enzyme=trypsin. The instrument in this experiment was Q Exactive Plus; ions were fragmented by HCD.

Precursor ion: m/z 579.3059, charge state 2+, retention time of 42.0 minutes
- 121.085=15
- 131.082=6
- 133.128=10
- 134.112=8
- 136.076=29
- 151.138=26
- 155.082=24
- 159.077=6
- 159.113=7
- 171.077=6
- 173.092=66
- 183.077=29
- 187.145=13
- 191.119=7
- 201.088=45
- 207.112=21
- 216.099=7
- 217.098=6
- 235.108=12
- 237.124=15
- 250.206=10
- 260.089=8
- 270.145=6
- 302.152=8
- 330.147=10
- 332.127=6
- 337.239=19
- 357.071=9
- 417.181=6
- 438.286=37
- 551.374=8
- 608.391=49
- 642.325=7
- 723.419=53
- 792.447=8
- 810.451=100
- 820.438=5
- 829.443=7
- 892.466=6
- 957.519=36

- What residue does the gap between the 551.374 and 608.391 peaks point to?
  The gap amounts to 57.017; the matching residue is glycine (G) at residue mass 57.021.

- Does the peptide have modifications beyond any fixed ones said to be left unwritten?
  Yes. What should be reported: a SILAC label on K11.

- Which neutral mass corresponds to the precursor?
  1156.597 Da, which is the difference m/z − 1.00728 multiplied by 2.

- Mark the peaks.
  y_1 +K[+4.0251] 151.138; y_2 +V 250.206; y_3 +S 337.239; y_4 +T 438.286; y_5 +I 551.374; y_6 +G 608.391; y_7 +D 723.419; y_8 +S 810.451; y_9 +F 957.519; b_2 +EA 201.088; y_1-H2O 133.128; y_1-NH3 134.112; y_8-H2O 792.447; b_2-H2O 183.077; b_3-H2O 330.147; b_4-H2O 417.181; a_2 173.092; internal FS-CO 207.112; internal FS-H2O 217.098; internal FS 235.108; internal SDG 260.089

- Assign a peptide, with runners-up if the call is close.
  1. EAFSDGITSVK[+4.0251], 0.99